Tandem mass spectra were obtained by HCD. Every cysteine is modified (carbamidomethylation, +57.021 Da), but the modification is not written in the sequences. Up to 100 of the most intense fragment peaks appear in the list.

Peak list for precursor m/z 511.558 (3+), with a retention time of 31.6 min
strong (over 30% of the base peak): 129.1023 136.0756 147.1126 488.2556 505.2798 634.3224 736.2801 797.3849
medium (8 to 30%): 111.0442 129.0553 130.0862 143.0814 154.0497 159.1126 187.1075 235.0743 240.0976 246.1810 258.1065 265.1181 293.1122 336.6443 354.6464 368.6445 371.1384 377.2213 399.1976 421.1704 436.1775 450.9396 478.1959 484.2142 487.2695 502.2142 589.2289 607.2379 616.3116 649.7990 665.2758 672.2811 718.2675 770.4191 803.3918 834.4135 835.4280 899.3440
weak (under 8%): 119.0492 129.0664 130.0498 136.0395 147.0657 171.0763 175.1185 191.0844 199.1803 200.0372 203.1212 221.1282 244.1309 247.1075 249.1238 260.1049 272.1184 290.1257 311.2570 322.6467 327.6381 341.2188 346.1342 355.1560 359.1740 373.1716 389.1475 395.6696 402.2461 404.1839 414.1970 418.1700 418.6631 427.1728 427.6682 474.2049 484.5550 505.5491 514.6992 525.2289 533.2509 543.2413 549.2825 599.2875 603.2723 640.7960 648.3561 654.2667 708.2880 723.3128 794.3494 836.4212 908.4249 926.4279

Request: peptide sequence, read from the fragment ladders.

The precursor at m/z 511.558, charge 3+, has a neutral mass of 1531.652 Da.

y ladder from the C-terminus, baseline water + proton = 19.018:
y1 147.1126: +128.0948 = K
y2 246.1810: +99.0684 = V
y3 377.2213: +131.0403 = M
y4 505.2798: +128.0585 = Q
y5 634.3224: +129.0426 = E
y6 797.3849: +163.0625 = Y
y7 926.4279: +129.0430 = E
How far from the last y ion to MH+? 606.23 = an unread stretch

b-ion series, N-terminus onward, starting at 1.007 (a proton):
b2 235.0743: +234.0670 = a gap consistent with M(+15.99) + S
b4 478.1959: +243.1216 = a gap consistent with D + K, or R + S
b5 607.2379: +129.0420 = E
b6 736.2801: +129.0422 = E
b7 899.3440: +163.0639 = Y

So far the sequence reads [gap 234.0670][gap 243.1216]EEYEQMVK, with masses in place of the unread parts.

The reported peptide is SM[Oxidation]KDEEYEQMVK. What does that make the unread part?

The gap of 234.0670 is SM[Oxidation], calculated 234.067.
The gap of 243.1216 is KD, calculated 243.122.
Calculated mass 1531.653 Da; observed 1531.652 Da.

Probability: 0.99
Interpreted peaks: y1 147.1126, y2 246.1810, y3 377.2213, y4 505.2798, y5 634.3224, y6 797.3849, y6^2+ 399.1976, y7 926.4279, y10^2+ 649.7990, y11^2+ 723.3128, b2 235.0743, b4 478.1959, b5 607.2379, b6 736.2801, b6^2+ 368.6445, b7 899.3440, b8^2+ 514.6992, y1-H2O 129.1023, y1-NH3 130.0862, y4-H2O 487.2695, y4-NH3 488.2556, y5-H2O 616.3116, y7-H2O 908.4249, y10-H2O^2+ 640.7960, b2-CH4SO 171.0763, b4-CH4SO 414.1970, b5-CH4SO 543.2413, b5-H2O 589.2289, b6-CH4SO 672.2811, b6-H2O 718.2675, a6 708.2880, precursor-H2O^3+ 505.5491, internal-EQ-H2O 240.0976, internal-KD 244.1309, internal-EQ 258.1065, internal-QM 260.1049, internal-EY-CO 265.1181, internal-EY 293.1122, internal-QMV 359.1740, internal-EQM-H2O 371.1384, internal-KDE 373.1716, internal-EQM 389.1475, internal-YEQ 421.1704, internal-KDEE 502.2142, Y immonium 136.0756